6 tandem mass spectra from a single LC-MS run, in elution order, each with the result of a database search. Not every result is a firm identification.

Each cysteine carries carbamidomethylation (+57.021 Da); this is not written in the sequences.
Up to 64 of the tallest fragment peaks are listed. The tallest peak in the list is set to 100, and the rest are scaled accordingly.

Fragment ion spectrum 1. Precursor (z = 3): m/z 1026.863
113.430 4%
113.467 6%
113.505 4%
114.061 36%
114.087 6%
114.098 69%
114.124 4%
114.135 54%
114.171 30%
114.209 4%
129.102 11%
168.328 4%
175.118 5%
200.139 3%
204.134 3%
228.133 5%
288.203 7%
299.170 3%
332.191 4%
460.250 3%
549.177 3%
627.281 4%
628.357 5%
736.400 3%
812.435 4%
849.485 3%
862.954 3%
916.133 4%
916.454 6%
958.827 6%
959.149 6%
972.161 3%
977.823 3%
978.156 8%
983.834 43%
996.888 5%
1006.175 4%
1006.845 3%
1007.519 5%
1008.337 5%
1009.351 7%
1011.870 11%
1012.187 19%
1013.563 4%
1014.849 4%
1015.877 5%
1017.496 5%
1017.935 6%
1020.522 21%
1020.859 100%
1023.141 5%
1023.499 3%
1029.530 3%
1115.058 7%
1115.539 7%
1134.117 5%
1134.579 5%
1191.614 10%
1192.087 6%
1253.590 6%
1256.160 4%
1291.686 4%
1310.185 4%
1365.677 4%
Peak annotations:
mz,ion
129.102,y1-18
200.139,a2
228.133,b2
299.170,b3
812.435,b8
862.954,b17(2+)
1020.522,b20-18(2+)
1020.859,p-18(3+)
1029.530,b20(2+)
1134.117,y22(2+)
1191.614,y23(2+)
Candidate: NLAAQAKDATLEKGQQGYAVTKDTISSAAK - 0.60
Precursor neutral mass: 3077.567 Da

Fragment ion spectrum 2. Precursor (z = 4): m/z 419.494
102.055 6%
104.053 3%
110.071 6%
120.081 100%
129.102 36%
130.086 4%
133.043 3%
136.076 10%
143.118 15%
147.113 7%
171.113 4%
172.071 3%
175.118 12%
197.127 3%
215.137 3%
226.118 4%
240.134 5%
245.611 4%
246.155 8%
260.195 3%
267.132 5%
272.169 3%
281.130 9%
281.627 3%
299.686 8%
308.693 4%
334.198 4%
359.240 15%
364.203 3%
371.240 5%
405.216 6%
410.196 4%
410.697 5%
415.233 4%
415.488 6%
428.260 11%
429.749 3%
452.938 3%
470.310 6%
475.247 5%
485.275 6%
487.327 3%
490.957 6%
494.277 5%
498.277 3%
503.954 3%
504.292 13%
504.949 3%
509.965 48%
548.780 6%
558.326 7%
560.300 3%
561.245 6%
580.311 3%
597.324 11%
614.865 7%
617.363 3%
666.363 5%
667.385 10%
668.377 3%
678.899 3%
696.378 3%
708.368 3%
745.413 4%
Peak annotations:
mz,ion
102.055,imm E
120.081,imm F
172.071,int GN
175.118,y1
246.155,y2
299.686,y5-18(2+)
308.693,y5(2+)
359.240,y3
364.203,y6-18(2+)
415.233,p-17(4+)
415.488,p-17(4+) M+1
429.749,y7(2+)
452.938,y11(3+)
470.310,y4-17
485.275,y8-18(2+)
487.327,y4
490.957,y12(3+)
494.277,y8(2+)
509.965,y13(3+)
558.326,y9(2+)
614.865,y10(2+)
745.413,y6
Candidate: FGNKLKEIEEKLAR - 0.99
Elemental formula: C75H127N21O22 | Calculated mass: 1673.9465 Da | Cleavages seen: 13 of 13 | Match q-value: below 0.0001 | Precursor neutral mass: 1673.947 Da | Order not shown by the fragments: none

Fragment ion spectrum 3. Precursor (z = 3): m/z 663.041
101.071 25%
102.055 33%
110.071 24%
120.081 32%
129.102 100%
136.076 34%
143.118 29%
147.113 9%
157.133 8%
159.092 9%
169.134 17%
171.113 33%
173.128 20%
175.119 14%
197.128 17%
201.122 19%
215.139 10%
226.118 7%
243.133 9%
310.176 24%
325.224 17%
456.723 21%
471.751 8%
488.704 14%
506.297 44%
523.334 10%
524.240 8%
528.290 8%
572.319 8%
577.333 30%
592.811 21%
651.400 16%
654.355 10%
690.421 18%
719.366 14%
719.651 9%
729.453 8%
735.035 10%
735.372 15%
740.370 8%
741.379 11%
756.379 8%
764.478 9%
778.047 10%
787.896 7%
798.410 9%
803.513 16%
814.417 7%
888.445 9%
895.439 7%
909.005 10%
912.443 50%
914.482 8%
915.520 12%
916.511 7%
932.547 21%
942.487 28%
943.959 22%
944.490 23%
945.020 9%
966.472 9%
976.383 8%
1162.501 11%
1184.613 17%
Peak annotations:
mz,ion
101.071,imm Q
102.055,imm E
136.076,imm Y
143.118,a2
171.113,b2
310.176,y2
325.224,int PVK
471.751,b9(2+)
506.297,y4
528.290,b10(2+)
577.333,y5
592.811,b11(2+)
690.421,y6
909.005,y16(2+)
915.520,y8-17
932.547,y8
942.487,b9
1184.613,b11
Candidate: VAEEKLGSQIEILAPVKY - 0.99
Elemental formula: C91H151N21O28 | Calculated mass: 1986.1037 Da | Cleavages seen: 8 of 17 | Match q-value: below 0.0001 | Precursor neutral mass: 1986.101 Da | Order not shown by the fragments: V1-A2, E3-Q9, P15-V16, K17-Y18

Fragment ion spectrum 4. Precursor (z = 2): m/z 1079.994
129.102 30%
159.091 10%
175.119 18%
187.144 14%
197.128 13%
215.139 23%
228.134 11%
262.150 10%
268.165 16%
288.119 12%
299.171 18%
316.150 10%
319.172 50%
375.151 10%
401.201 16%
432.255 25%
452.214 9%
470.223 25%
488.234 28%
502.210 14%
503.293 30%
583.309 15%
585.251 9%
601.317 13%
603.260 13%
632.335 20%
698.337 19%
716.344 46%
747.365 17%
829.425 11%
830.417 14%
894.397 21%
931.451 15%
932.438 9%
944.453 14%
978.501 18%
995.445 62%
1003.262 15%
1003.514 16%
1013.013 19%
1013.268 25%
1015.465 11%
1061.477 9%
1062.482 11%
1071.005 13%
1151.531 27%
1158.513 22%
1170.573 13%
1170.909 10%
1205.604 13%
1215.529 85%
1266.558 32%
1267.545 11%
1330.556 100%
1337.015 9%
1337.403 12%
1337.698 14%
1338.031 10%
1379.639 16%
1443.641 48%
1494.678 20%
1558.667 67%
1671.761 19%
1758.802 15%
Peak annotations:
mz,ion
175.119,y1
187.144,a2
197.128,b2-18
215.139,b2
262.150,y2
268.165,b3-18
288.119,int TAD
316.150,int DSL
319.172,y3
375.151,int TADS
401.201,b4
432.255,y4
470.223,b5-18
488.234,b5
503.293,y5
583.309,b6-18
601.317,b6
632.335,y6
698.337,b7-18
716.344,b7
747.365,y7
829.425,b8
894.397,y8
931.451,y9-64
944.453,b9
995.445,y9
1151.531,y11-64
1158.513,y10
1215.529,y11
1266.558,y12-64
1330.556,y12
1379.639,y13-64
1443.641,y13
1558.667,y14
1671.761,y15
Candidate: ITADSLDLDGYTM(ox)DEALGSR - 0.99
Elemental formula: C89H143N23O37S | Calculated mass: 2157.9736 Da | Cleavages seen: 17 of 19 | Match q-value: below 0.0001 | Precursor neutral mass: 2157.973 Da | Order not shown by the fragments: I1-T2, A3-D4

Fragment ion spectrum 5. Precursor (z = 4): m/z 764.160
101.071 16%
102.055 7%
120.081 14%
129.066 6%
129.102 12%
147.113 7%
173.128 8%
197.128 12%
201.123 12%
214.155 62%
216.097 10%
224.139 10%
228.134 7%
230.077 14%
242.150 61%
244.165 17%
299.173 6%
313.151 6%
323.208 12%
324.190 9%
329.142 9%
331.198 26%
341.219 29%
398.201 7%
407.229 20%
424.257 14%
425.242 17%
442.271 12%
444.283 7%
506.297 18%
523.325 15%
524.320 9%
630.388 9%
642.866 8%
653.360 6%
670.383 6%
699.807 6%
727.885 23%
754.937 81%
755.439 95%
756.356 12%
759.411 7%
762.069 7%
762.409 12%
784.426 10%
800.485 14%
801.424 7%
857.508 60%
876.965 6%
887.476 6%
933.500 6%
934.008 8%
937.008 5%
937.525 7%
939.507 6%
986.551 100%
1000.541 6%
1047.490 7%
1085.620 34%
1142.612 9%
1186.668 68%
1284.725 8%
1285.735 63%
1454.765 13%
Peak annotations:
mz,ion
101.071,imm Q
102.055,imm E
120.081,imm F
129.102,y1-18
147.113,y1
230.077,b2
244.165,y4(2+)
329.142,b3
642.866,y12(2+)
762.069,y21(3+)
762.409,y21(3+) M+1
937.008,y17(2+)
986.551,y18(2+)
1142.612,y21(2+)
1284.725,y12
Candidate: DNVISQIPSQVQELAFPGSAKDIENLIK - 0.90
Elemental formula: C135H221N35O45 | Calculated mass: 3052.6081 Da | Cleavages seen: 8 of 27 | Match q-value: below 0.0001 | Precursor neutral mass: 3052.611 Da | Order not shown by the fragments: D1-N2, I4-I7, P8-Q10, Q12-F16, P17-E24, N25-I27
Looks chimeric with: QIVTVEGGLSVISPK/2 at m/z 763.94, with b2 242.150, y3 331.198, b3 341.219, y4 444.283, y8 800.485, y9 857.508, y11 1085.620, y12 1186.668, y13 1285.735

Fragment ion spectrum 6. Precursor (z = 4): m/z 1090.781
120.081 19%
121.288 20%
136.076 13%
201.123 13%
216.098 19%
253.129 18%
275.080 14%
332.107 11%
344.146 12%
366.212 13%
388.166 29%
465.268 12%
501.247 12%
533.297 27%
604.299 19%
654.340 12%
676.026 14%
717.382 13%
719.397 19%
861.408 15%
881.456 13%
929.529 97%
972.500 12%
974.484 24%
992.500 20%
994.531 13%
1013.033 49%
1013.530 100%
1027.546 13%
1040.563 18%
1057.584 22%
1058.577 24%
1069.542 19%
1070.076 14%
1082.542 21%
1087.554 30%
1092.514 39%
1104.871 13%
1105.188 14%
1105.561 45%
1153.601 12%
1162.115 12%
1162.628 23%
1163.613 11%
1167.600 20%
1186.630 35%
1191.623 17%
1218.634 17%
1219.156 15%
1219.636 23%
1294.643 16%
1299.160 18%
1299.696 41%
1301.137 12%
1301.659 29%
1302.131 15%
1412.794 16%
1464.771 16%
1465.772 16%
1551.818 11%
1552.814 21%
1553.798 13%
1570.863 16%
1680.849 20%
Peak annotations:
mz,ion
120.081,imm F
136.076,imm Y
201.123,b2
332.107,int SDE
465.268,y9(2+)
533.297,y5
719.397,y7
929.529,y9
974.484,b9-18
992.500,b9
1040.563,y10-17
1057.584,y10
1087.554,b10-18
1186.630,y11
1294.643,y24-17(2+)
1412.794,y13
1570.863,y15
Candidate: VTIDGYETLIMSDESTESETEQAFLSAILEQPISVSIDAK - 0.90
Elemental formula: C189H303N43O72S | Calculated mass: 4359.1091 Da | Cleavages seen: 9 of 39 | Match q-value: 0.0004 | Precursor neutral mass: 4359.095 Da | Order not shown by the fragments: V1-T2, I3-L9, I10-L25, S26-A27, P32-I33, S34-V35, S36-K40

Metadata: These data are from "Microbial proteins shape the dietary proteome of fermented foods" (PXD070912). Conditions of this sample: material: tempeh; extract: SDS lysate, S-Trap tryptic peptides. Proteins were cut into peptides with trypsin. Recorded with HCD fragmentation (instrument: Orbitrap Exploris 480).